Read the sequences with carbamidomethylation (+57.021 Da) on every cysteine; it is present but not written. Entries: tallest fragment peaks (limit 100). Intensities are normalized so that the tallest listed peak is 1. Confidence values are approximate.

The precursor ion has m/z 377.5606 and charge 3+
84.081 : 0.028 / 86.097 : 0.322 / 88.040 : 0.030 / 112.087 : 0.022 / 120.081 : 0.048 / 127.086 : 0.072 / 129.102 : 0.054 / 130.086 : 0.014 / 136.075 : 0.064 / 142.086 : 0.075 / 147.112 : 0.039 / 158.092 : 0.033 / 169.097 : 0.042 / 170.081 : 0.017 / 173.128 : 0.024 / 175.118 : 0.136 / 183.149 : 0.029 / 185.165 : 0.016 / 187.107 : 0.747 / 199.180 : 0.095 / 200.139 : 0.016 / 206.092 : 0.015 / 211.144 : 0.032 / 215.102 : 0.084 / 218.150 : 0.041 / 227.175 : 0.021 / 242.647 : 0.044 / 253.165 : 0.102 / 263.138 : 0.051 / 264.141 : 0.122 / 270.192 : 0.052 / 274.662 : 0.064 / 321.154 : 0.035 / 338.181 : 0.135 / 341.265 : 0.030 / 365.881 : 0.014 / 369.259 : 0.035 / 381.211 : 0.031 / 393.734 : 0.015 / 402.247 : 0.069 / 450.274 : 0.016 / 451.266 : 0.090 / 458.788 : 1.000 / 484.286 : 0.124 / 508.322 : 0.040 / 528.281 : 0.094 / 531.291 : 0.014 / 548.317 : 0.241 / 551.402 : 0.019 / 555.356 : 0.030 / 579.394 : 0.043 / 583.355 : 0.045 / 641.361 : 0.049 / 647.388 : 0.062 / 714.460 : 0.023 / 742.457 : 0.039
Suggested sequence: DVLRVPLYR (confidence 0.99)
Modified residues: none; Explained intensity: 75%; Bonds covered: 8 of 8; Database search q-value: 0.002; Cleavage: one end was not made by the enzyme
Annotated peaks: 175.118 (y1), 338.181 (y2), 451.266 (y3), 548.317 (y4), 274.662 (y4++), 647.388 (y5), 402.247 (y6++), 458.788 (y7++), 508.322 (y8++), 215.102 (b2), 484.286 (b4), 242.647 (b4++), 583.355 (b5), 158.092 (y1-NH3), 321.154 (y2-NH3), 531.291 (y4-NH3), 393.734 (y6-NH3++), 450.274 (y7-NH3++), 88.040 (a1), 187.107 (a2), 555.356 (a5), 183.149 (internal PL-CO), 211.144 (internal PL), 270.192 (internal LR), 369.259 (internal VLR), 86.097 (immonium L/I), 112.087 (immonium R-NH3), 136.075 (immonium Y)

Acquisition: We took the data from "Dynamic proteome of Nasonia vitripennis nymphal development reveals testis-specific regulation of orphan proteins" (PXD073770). The material is from Nasonia vitripennis. Peptides were produced with trypsin as the protease. The experiment used Q Exactive HF as its mass spectrometer.